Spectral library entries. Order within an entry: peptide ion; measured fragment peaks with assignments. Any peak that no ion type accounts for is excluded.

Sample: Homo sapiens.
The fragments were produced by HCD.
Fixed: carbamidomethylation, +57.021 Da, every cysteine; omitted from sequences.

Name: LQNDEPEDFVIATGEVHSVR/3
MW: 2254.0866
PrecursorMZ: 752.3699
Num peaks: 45
110.071 6 immonium H
120.081 22 immonium F
175.119 9 y(1)
199.107 4 int. EP-CO
225.123 22 b(2)-NH3
227.102 8 int. EP
230.077 13 int. ND
242.149 49 b(2)
245.076 4 int. DE
341.108 8 int. NDE-H2O
342.129 34 int. DEP
356.192 5 b(3)
359.119 14 int. NDE
361.219 17 y(3)
442.732 10 y(8)^2
471.219 9 b(4)
478.251 11 y(9)^2
489.197 17 int. PEDF
498.278 22 y(4)
534.794 9 y(10)^2
583.232 6 b(5)-NH3
588.267 20 int. PEDFV
597.346 20 y(5)
600.256 11 b(5)
701.353 7 int. PEDFVI
709.355 5 y(6)-NH3
726.388 49 y(6)
783.409 55 y(7)
819.916 7 y(15)-NH3^2
828.422 40 y(15)^2
883.933 8 y(16)-H2O^2
884.456 75 y(8)
924.363 5 b(8)-NH3
937.486 8 y(9)-H2O
941.379 15 b(8)
955.494 100 y(9)
1007.479 17 y(18)^2
1050.565 6 y(10)-H2O
1068.578 76 y(10)
1071.423 5 b(9)-NH3
1088.445 10 b(9)
1167.647 20 y(11)
1187.516 9 b(10)
1429.748 5 y(13)
1430.744 5 y(13)+i
P(correct): 99%

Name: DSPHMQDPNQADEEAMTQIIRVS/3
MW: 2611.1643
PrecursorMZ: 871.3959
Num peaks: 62
101.071 14 immonium Q
102.055 9 immonium E
184.108 12 int. PN-CO
187.071 8 int. AD
201.087 6 int. EA
205.118 6 y(2)
212.103 56 int. PN
230.113 14 int. TQ
235.119 8 int. PH
241.082 7 int. EE-H2O
245.077 20 int. DE
259.091 11 int. EE
270.192 7 int. IR
316.114 7 int. ADE
330.130 7 int. EEA
340.161 19 int. PNQ
356.109 6 int. DEE-H2O
361.219 100 y(3)
374.120 15 int. DEE
383.276 7 int. IIR
437.175 10 b(4)
445.158 14 int. ADEE
455.186 7 int. QDPN
474.304 66 y(4)
503.193 6 b(9)-NH3^2
511.336 7 int. QIIR
511.703 19 b(9)^2
526.227 13 int. PNQAD
566.728 6 b(10)-H2O^2
567.224 16 b(10)-NH3^2
568.221 22 b(5)
575.732 38 b(10)^2
587.388 50 y(5)
602.739 17 b(11)-NH3^2
609.247 19 int. PHMQD
611.252 24 b(11)^2
660.255 10 b(12)-NH3^2
668.766 12 b(12)^2
669.269 12 b(12)^2+i
696.275 40 b(6)
715.445 47 y(6)
733.284 16 b(13)^2
789.290 9 b(14)-NH3^2
789.793 13 b(14)-NH3^2+i
793.288 10 b(7)-H2O
797.809 16 b(14)^2
811.304 78 b(7)
816.492 83 y(7)
824.816 12 b(15)-NH3^2
833.325 18 b(15)^2
947.533 59 y(8)
1005.377 7 b(9)-NH3
1018.572 56 y(9)
1022.401 22 b(9)
1147.615 26 y(10)
1150.448 21 b(10)
1221.491 22 b(11)
1258.632 12 y(11)-H2O
1276.651 12 y(11)
1336.510 10 b(12)
1391.687 26 y(12)
1462.730 10 y(13)
P(correct): 99%

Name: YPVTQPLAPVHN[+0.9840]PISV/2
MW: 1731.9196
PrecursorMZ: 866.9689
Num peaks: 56
136.076 25 immonium Y
169.134 21 int. PV-CO
183.150 26 int. PL-CO
197.129 18 int. PV
201.124 5 int. VT
205.119 10 y(2)
211.144 27 int. PL
212.103 3 int. TQ-H2O
213.087 6 int. N[+0.9840]P
226.119 13 int. QP
230.114 10 int. TQ
233.129 28 a(2)
253.093 11 int. HN[+0.9840]
261.124 53 b(2)
280.166 18 int. PVT-H2O
282.181 6 int. PLA
298.176 21 int. PVT
326.173 6 int. N[+0.9840]PI
334.187 3 int. PVH
342.181 4 b(3)-H2O
360.192 28 b(3)
415.256 32 y(4)
426.236 20 int. PVTQ
433.244 4 a(4)
443.229 13 b(4)-H2O
449.215 23 int. PVHN[+0.9840]
461.240 19 b(4)
530.283 8 y(5)
571.288 20 b(5)-H2O
589.299 35 b(5)
615.366 10 int. PLAPVH
650.844 4 b(12)-H2O^2
651.331 4 b(12)-NH3^2
659.353 9 int. PVHN[+0.9840]PI
659.846 35 b(12)^2
667.342 22 y(6)
708.376 9 b(13)^2
764.912 9 b(14)^2
785.440 9 y(15)^2
799.433 10 b(7)
799.919 5 b(15)-NH3^2
845.458 4 y(8)-H2O
858.459 6 precursor-NH3^2
863.465 40 y(8)
870.473 15 b(8)
934.502 17 y(9)
1047.589 5 y(10)
1066.601 9 b(10)
1144.641 100 y(11)
1203.656 10 b(11)
1254.697 5 y(12)-H2O
1255.677 17 y(12)-NH3
1272.696 4 y(12)
1318.682 28 b(12)
1373.749 28 y(13)
1472.814 11 y(14)
P(correct): 99%

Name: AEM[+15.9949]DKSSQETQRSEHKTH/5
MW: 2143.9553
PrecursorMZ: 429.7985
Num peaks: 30
156.077 82 y(1)
173.093 100 a(2)
201.087 37 b(2)
239.114 15 y(2)-H2O
257.125 37 y(2)
261.643 39 y(4)^2
375.192 27 y(9)^3
385.222 25 y(3)
418.208 7 y(10)^3
426.194 7 precursor-H2O^5
426.399 6 precursor-H2O^5+i
460.893 5 y(11)^3
489.903 12 y(12)^3
501.238 5 int. QRSE
503.244 5 y(8)-NH3^2
503.740 6 y(8)-NH3^2+i
511.762 22 y(8)^2
518.916 17 y(13)^3
519.247 26 y(13)^3+i
522.278 8 y(4)
553.776 5 y(9)-NH3^2
561.612 18 y(14)^3
562.284 92 y(9)^2
599.957 24 y(15)^3
617.804 27 y(10)-H2O^2
626.807 74 y(10)^2
682.324 26 y(11)-NH3^2
690.836 18 y(11)^2
734.352 8 y(12)^2
777.866 18 y(13)^2
P(correct): 99%